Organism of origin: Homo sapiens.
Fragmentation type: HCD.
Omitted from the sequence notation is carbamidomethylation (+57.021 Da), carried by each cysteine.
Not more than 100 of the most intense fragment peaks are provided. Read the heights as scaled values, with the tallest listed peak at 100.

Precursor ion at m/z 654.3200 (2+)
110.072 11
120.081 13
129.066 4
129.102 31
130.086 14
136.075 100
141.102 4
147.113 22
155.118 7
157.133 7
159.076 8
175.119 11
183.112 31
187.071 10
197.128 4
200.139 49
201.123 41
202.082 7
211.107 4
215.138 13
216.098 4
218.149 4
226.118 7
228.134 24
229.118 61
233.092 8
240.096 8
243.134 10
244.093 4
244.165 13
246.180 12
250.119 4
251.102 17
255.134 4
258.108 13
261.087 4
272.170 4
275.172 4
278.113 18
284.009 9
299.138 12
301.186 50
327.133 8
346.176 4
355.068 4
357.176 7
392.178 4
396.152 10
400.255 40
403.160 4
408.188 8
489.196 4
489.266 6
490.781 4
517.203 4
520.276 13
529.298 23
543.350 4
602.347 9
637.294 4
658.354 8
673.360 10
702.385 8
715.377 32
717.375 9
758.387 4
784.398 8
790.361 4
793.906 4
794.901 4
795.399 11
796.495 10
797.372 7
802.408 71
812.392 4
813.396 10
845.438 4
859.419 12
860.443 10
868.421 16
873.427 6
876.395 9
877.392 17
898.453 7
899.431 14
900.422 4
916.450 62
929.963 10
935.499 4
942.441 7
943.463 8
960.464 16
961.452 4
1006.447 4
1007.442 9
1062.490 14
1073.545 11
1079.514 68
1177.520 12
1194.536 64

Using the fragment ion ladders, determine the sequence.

The precursor sits at m/z 654.3200 with charge 2+, so the neutral mass is 1306.625 Da.

Take water plus a proton (19.018) as the start and read the y series from the C-terminus:
y1 147.113: +128.095 = K
y2 244.165: +97.052 = P
y3 301.186: +57.021 = G
y4 400.255: +99.069 = V
y5 529.298: +129.043 = E
y6 715.377: +186.079 = W
y7 802.408: +87.031 = S
y8 916.450: +114.042 = N
y9 1079.514: +163.064 = Y
y10 1194.536: +115.022 = D
Delta (MH+ - last y): 113.10 = L/I

b series | from N-terminus | start H+ (1.007):
b2 229.118: +228.111 = perhaps D + L/I, or E + V, or M + P (order unknown)
b3 392.178: +163.060 = Y
b? 1007.442: +615.264 = an unresolved gap
MH+ minus water minus the last b ion: 282.18 = an unresolved gap

With a calculated mass of 1306.619 Da, IDYNSWEVGPK is the matched peptide. The masses do not tell L from I, so that choice is not read from the ladders.

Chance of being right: 99%
What each peak is: immonium Y at 136.075 | y7 at 802.408 | y9 at 1079.514 | y10 at 1194.536 | y8 at 916.450 | b2 at 229.118 | y3 at 301.186 | a2 at 201.123 | y4 at 400.255 | y6 at 715.377 | y1-H2O at 129.102 | y5 at 529.298 | y1 at 147.113 | internal YN at 278.113 | y8-NH3 at 899.431 | y9-NH3 at 1062.490 | y1-NH3 at 130.086 | y2 at 244.165 | y10-NH3 at 1177.520 | b8 at 1007.442 | y7-H2O at 784.398 | internal NS at 202.082 | b3 at 392.178 | internal YN-CO at 250.119 | internal SWE at 403.160 | b4-NH3 at 489.196 | internal NSWE at 517.203 | b2-H2O at 211.107